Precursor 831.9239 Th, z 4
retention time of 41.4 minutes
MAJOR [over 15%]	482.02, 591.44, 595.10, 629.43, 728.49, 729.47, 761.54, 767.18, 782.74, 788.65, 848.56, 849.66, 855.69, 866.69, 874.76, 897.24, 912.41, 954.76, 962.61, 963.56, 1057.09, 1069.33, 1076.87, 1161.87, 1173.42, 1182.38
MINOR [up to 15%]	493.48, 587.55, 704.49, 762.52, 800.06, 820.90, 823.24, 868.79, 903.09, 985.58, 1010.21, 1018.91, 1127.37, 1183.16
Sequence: (tmt)-SQLAVPHPETQDSSTQTDTSHSGITNK(tmt), very strong
Mods: a TMT 6/10/11-plex tag on the N-terminus and a TMT 6/10/11-plex tag on K27 | Elemental formula: C133[13C]8H228N38[15N]2O52 | Calculated mass: 3323.6635 Da | Mass error: +0.9 ppm | Matched intensity: 85% | Backbone bonds with an ion: 13 of 26 | Protein: Sperm-associated antigen 5 (SPAG5, Q96R06) | Protein positions: 457-483 | Organism: Homo sapiens | Neutral mass: 3323.666 Da | Residues whose order the peaks leave open: S1-A4, P6-H7, P8-E9, T10-Q11, S13-D18, T25-K27
Fragment matches: 1182.38 = y20++, 728.49 = b5+, 788.65 = y20+++, 962.61 = b7+, 848.56 = y6+, 912.41 = b24+++, 591.44 = y3+, 761.54 = y5+, 767.18 = b12++, 629.43 = b4+, 1076.87 = b18++, 897.24 = y15++, 866.69 = y22+++, 1069.33 = y18++, 729.47 = b5+ iso1, 963.56 = b7+ iso1, 482.02 = b7++, 855.69 = b22+++, 595.10 = b9++, 874.76 = b23+++, 849.66 = y6+ iso1, 954.76 = y16++, 587.55 = y9++, 493.48 = y7++, 762.52 = y5+ iso1, 1010.21 = b17-H2O++ or y17-NH3++, 1127.37 = b19++, 985.58 = y7+, 1018.91 = b17++ or y17++, 704.49 = y4+

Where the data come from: The sample originates from Homo sapiens. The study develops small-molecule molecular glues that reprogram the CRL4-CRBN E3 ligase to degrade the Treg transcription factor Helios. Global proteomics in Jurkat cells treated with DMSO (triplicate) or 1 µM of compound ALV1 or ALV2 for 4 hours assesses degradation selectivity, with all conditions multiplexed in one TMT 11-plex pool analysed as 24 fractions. Sample details: run type: fraction series; strain: Jurkat; material: cells; health: T-cell acute lymphoblastic leukemia cell line; time: 4 hours; tmt channels: vehicle (DMSO) x3, ALV1 1 µM, ALV2 1 µM; fraction: 9. Proteins were subjected to digestion with trypsin. Setup: Orbitrap Fusion Lumos, CID. The fragment scans are low resolution (about ±0.5 m/z).